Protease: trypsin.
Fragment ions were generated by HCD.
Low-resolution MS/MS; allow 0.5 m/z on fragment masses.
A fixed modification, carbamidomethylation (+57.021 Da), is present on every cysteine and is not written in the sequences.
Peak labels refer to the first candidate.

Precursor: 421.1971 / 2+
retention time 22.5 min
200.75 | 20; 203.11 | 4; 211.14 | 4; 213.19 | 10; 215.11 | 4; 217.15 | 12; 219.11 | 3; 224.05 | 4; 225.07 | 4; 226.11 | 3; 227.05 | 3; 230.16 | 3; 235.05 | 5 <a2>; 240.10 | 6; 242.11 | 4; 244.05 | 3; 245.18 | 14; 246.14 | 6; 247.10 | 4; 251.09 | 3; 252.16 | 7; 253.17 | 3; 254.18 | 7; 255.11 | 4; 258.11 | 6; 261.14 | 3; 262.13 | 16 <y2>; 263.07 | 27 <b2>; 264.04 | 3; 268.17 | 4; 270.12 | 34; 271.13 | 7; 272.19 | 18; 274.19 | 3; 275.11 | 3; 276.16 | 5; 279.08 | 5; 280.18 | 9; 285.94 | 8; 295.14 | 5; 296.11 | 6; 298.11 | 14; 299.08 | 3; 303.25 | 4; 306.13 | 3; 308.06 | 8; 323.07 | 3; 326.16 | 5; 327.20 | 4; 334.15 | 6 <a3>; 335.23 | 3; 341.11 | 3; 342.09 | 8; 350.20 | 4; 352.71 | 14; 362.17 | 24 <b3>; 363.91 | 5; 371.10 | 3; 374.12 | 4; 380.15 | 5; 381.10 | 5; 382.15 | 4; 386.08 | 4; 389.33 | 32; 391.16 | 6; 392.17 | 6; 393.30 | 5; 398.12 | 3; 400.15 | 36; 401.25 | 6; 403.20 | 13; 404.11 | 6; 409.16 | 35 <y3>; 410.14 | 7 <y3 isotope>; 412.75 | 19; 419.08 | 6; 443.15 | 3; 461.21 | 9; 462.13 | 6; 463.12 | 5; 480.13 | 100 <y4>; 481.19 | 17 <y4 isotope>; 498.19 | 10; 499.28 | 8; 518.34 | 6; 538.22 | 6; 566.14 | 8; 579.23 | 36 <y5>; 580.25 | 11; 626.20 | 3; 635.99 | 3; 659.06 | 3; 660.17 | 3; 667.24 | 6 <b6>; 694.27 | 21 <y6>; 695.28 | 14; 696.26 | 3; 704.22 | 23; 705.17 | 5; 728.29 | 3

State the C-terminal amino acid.
R, arginine.

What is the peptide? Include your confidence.
M(ox)DVAFSR - near certain

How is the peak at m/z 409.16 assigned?
m/z 409.16, ion y3, the last 3 residues (FSR), charge 1+.